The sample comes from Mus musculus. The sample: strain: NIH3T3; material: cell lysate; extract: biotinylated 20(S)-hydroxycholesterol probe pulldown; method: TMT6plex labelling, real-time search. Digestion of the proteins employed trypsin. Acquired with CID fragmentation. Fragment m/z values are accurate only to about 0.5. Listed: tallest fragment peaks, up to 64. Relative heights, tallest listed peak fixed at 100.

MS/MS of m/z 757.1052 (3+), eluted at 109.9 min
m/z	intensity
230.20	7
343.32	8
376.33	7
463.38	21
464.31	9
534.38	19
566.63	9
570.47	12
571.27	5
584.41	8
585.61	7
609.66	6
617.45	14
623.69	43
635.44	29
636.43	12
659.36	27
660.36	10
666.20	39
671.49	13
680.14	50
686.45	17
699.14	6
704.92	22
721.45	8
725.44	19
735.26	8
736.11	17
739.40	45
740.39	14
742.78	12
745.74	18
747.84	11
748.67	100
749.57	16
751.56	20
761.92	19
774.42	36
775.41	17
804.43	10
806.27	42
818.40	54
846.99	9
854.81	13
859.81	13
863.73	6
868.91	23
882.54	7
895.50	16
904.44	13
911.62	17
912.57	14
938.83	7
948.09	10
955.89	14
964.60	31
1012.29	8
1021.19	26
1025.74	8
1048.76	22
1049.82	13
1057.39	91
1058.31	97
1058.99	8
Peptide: [TMT6plex]-INSDDK[TMT6plex]NLYLTASK[TMT6plex]
Conf.: confident
Mods: a TMT 6/10/11-plex tag on the N-terminus, a TMT 6/10/11-plex tag on K6 and a TMT 6/10/11-plex tag on K14; Molecular formula: C92[13C]12H172N21[15N]3O31; Monoisotopic mass: 2268.2934 Da; Bond coverage: 11 of 13; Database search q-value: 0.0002; Order not fixed by the main ion series: N2-S3, Y9-L10
Assigned peaks:
ion	m/z
y1	376.33
y2	463.38
y3	534.38
y4	635.44
y6	911.62
y9²⁺	748.67
y10²⁺	806.27
y11²⁺	863.73
b1	343.32
b4	659.36
b5	774.42
b6²⁺	566.63
b7²⁺	623.69
b8²⁺	680.14
b10²⁺	818.40
y4-H2O	617.45
y2 isotope	464.31
y4 isotope	636.43
b4 isotope	660.36
b5 isotope	775.41